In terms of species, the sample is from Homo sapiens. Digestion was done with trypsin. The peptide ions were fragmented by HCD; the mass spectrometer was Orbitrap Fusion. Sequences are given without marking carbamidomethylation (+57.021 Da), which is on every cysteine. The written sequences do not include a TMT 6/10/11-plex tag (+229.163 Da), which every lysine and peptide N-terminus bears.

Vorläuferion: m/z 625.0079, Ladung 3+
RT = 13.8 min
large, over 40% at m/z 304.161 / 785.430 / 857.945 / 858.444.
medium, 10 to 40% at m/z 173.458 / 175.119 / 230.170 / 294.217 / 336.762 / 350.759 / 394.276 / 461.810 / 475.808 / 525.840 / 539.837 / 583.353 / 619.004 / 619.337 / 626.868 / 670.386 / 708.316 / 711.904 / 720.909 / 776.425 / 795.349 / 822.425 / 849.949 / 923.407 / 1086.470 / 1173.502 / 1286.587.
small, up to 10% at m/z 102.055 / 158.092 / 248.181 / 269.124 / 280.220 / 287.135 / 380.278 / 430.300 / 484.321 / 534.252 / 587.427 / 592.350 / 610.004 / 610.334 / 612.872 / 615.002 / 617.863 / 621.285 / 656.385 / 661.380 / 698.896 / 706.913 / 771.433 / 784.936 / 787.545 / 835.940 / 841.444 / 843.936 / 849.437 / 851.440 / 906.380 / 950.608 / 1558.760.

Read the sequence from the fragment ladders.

For the precursor at m/z 625.0079 in charge state 3+, the neutral mass is 1872.002 Da.

y ions: C-terminus first, starting mass water plus a proton (19.018):
y1 175.119: +156.101 = R
y2 304.161: +129.042 = E
y4 534.252: +230.091 = a gap (could be E + T, or M + V, in either order)
y5 621.285: +87.033 = S
y6 708.316: +87.031 = S
y7 795.349: +87.033 = S
y8 923.407: +128.058 = Q
y9 1086.470: +163.063 = Y
y10 1173.502: +87.032 = S
y11 1286.587: +113.085 = L/I
Between the last y ion and the whole peptide (MH+): 586.42 = K(+229.16) with the terminal +229.16

For the b series, read from the N-terminus and start from a proton (1.007):
b1 587.427: +586.420 = K(+229.16) with the terminal +229.16
b3 787.545: +200.118 = a gap (could be L/I + S, or T + V, in either order)
b4 950.608: +163.063 = Y

That gives KLSYQSSS{230.091}ER; these steps do not settle the rest. Any L could be I.

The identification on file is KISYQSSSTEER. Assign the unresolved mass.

- TE: calculated 230.090, observed 230.091
The peptide's calculated mass is 1871.999 Da.

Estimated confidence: high, 99%
Assignments:
175.119: y1 +R
304.161: y2 +E
534.252: y4 +TE
621.285: y5 +S
708.316: y6 +S
795.349: y7 +S
923.407: y8 +Q
1086.470: y9 +Y
1173.502: y10 +S
1286.587: y11 +I
587.427: b1 +K
294.217: b1++
350.759: b2++ +I
787.545: b3 +S
394.276: b3++
950.608: b4 +Y
475.808: b4++
539.837: b5++ +Q
583.353: b6++ +S
626.868: b7++ +S
670.386: b8++ +S
720.909: b9++ +T
785.430: b10++ +E
849.949: b11++ +E
158.092: y1-NH3
287.135: y2-NH3
906.380: y8-NH3
617.863: b7-H2O++
661.380: b8-H2O++
711.904: b9-H2O++
776.425: b10-H2O++
841.444: b11-NH3++
619.004: p-H2O+++
619.337: p-NH3+++
102.055: imm(E)
230.170: tag ion